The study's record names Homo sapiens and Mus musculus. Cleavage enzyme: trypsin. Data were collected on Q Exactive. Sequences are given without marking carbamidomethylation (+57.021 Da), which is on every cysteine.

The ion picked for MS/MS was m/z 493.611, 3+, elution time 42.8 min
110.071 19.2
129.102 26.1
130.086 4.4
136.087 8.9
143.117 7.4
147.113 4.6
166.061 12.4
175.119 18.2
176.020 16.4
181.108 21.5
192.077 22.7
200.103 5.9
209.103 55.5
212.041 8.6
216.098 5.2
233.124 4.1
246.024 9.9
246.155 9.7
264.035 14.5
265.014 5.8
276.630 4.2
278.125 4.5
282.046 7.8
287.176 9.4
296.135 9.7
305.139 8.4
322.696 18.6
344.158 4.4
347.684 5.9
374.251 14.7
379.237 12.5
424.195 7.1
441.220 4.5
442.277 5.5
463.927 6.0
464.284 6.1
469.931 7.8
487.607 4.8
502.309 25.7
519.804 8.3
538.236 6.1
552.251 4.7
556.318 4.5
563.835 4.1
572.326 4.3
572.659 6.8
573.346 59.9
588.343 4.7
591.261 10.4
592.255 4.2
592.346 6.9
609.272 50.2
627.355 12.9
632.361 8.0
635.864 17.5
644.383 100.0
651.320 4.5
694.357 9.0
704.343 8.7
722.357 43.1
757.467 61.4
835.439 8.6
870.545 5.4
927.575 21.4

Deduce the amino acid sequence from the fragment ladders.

With a charge of 3+, the precursor at m/z 493.611 amounts to 1477.811 Da as a neutral molecule.

y series, read from the C-terminus, beginning at water plus a proton (19.018):
y1 175.119: +156.101 = R
y2 246.155: +71.036 = A
y3 374.251: +128.096 = K
y4 502.309: +128.058 = Q
y5 573.346: +71.037 = A
y6 644.383: +71.037 = A
y7 757.467: +113.084 = L/I
y8 870.545: +113.078 = L/I
y9 927.575: +57.030 = G
Spacing between the final y ion and MH+: 551.24 = unidentified residues

Start at 1.007 (a proton) and follow the b series from the N-terminus:
b2 209.103: +208.096 = possibly A + H (order not shown)
b3 296.135: +87.032 = S
b(n) 424.195: +128.060 = possibly Q, or A + G (order not shown)
b(n) 552.251: +128.056 = Q
b(n) 609.272: +57.021 = G
b(n) 722.357: +113.085 = L/I
b(n) 835.439: +113.082 = L/I

From these steps alone: [208.096]S[128.060]QGLLAAQKAR. L = Leu or Ile.

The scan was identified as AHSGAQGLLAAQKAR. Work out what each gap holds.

AH weighs 208.096, for the gap of 208.096.
GA weighs 128.059, for the gap of 128.060.
Calculated mass 1477.811 Da; observed 1477.811 Da.

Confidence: 99%
Matched peaks: Imm-H 110.071, y1 175.119, a2 181.108, internal-AQ 200.103, b2 209.103, internal-SGA 216.098, y2 246.155, b6²⁺ 276.630, b3-H2O 278.125, y5²⁺ 287.176, b3 296.135, b7²⁺ 305.139, y6²⁺ 322.696, internal-SGAQ 344.158, y3 374.251, y7²⁺ 379.237, b5 424.195, y14³⁺ 469.931, p-H2O³⁺ 487.607, y4 502.309, y10-NH3²⁺ 519.804, b6 552.251, y5-NH3 556.318, y11²⁺ 563.835, y5 573.346, b7-H2O 591.261, y12²⁺ 592.346, b7 609.272, y6-NH3 627.355, y13²⁺ 635.864, y6 644.383, a8 694.357, b8-H2O 704.343, b8 722.357, y7 757.467, b9 835.439, y8 870.545, y9 927.575